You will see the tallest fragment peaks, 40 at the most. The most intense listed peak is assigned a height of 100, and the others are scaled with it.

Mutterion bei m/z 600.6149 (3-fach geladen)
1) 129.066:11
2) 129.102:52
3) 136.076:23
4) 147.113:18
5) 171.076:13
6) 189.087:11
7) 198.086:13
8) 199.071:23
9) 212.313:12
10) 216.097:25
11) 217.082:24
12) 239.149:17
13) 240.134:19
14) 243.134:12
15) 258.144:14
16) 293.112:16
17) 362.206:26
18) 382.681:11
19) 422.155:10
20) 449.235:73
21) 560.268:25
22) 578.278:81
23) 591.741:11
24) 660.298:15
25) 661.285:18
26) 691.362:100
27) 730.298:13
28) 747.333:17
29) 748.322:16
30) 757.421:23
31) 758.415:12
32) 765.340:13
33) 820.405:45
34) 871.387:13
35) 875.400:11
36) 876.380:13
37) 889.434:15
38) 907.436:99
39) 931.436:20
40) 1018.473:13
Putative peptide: QKYEESQSELESSQK (near certain, 99%)
Modifications: none; Calculated mass: 1798.8221 Da; Intensity explained: 85%; Bond coverage: 8 of 14; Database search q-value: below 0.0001; Neutral mass: 1798.823 Da; Stretches of unproven order: Q1-S6, S13-Q14
Ions assigned:
1) 129.066:11 unassigned
2) 129.102:52 y(1)-H2O
3) 136.076:23 Y immonium
4) 147.113:18 y(1)
5) 171.076:13 unassigned
6) 189.087:11 int. ES-CO
7) 198.086:13 int. SQ-H2O
8) 199.071:23 int. ES-H2O
9) 212.313:12 unassigned
10) 216.097:25 int. SQ
11) 217.082:24 int. ES
12) 239.149:17 b(2)-H2O
13) 240.134:19 b(2)-NH3
14) 243.134:12 int. EL
15) 258.144:14 y(2)-NH3
16) 293.112:16 int. YE
17) 362.206:26 y(3)
18) 382.681:11 unassigned
19) 422.155:10 int. YEE
20) 449.235:73 y(4)
21) 560.268:25 y(5)-H2O
22) 578.278:81 y(5)
23) 591.741:11 unassigned
24) 660.298:15 b(5)-H2O
25) 661.285:18 b(5)-NH3
26) 691.362:100 y(6)
27) 730.298:13 unassigned
28) 747.333:17 b(6)-H2O
29) 748.322:16 b(6)-NH3
30) 757.421:23 unassigned
31) 758.415:12 unassigned
32) 765.340:13 b(6)
33) 820.405:45 y(7)
34) 871.387:13 unassigned
35) 875.400:11 unassigned
36) 876.380:13 b(7)-NH3
37) 889.434:15 y(8)-H2O
38) 907.436:99 y(8)
39) 931.436:20 unassigned
40) 1018.473:13 y(9)-NH3

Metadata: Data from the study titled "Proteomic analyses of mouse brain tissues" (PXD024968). Species sampled: Mus musculus. For digestion, trypsin was used. Acquisition: HCD on Q Exactive HF.